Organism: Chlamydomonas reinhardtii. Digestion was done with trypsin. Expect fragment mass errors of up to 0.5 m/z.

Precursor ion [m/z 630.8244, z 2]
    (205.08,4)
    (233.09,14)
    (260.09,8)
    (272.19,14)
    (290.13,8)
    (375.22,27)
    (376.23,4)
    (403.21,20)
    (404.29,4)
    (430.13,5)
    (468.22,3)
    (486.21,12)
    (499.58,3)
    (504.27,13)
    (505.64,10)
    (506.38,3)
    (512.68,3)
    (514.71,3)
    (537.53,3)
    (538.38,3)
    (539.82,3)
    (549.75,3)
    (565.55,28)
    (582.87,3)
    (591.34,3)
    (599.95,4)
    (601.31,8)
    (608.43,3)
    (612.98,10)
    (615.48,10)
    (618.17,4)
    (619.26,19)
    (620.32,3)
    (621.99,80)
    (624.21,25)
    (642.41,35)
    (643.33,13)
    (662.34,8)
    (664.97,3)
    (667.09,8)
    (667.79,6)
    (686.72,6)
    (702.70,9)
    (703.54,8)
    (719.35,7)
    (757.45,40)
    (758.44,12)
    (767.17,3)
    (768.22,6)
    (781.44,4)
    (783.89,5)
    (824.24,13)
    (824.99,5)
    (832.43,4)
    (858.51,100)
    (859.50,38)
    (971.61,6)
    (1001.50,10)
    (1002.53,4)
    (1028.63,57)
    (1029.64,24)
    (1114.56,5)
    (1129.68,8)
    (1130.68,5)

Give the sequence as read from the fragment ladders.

The precursor at m/z 630.8244, charge 2+, has a neutral mass of 1259.634 Da.

y series, reading in from the C-terminus, initial value water plus a proton (19.018):
y2 260.09: +241.07 = a gap that fits K/Q + L/I (order open)
y(n) 642.41: +382.32 = a gap, left open
y(n) 757.45: +115.04 = D
y(n) 858.51: +101.06 = T
y(n) 971.61: +113.10 = L/I
y(n) 1028.63: +57.02 = G
y(n) 1129.68: +101.05 = T
From the last y ion to the whole peptide (MH+): 130.96 = M

Beginning at a proton (1.007), read the b ions from the N-terminus:
b2 233.09: +232.08 = a gap that fits M + T (order open)
b3 290.13: +57.04 = G
b4 403.21: +113.08 = L/I
b5 504.27: +101.06 = T
b6 619.26: +114.99 = D
b(n) 1001.50: +382.24 = a gap, left open
b(n) 1114.56: +113.06 = L/I
The gap from the last b ion to the whole peptide (MH+, less water) is 128.07, which corresponds to K/Q

That gives MTGLTD<gap 382.24>L(K/Q); these steps do not settle the rest. Any L could be I.

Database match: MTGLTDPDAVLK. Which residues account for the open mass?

382.24 = PDAV (calculated 382.185)
Peptide mass: 1259.643 Da (calculated).

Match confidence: 99%
What each peak is: y2 260.09, y6 642.41, y7 757.45, y8 858.51, y9 971.61, y10 1028.63, y11 1129.68, y11²⁺ 565.55, b2 233.09, b3 290.13, b4 403.21, b5 504.27, b6 619.26, b10 1001.50, b11 1114.56, b3-H2O 272.19, b6-H2O 601.31, a2 205.08, a4 375.22, a6 591.34, b5-H2O or y9²⁺ 486.21, precursor-H2O²⁺ 621.99, b4 isotope 404.29, b6 isotope 620.32, y6 isotope 643.33, y7 isotope 758.44, y8 isotope 859.50, b10 isotope 1002.53, y10 isotope 1029.64, y11 isotope 1130.68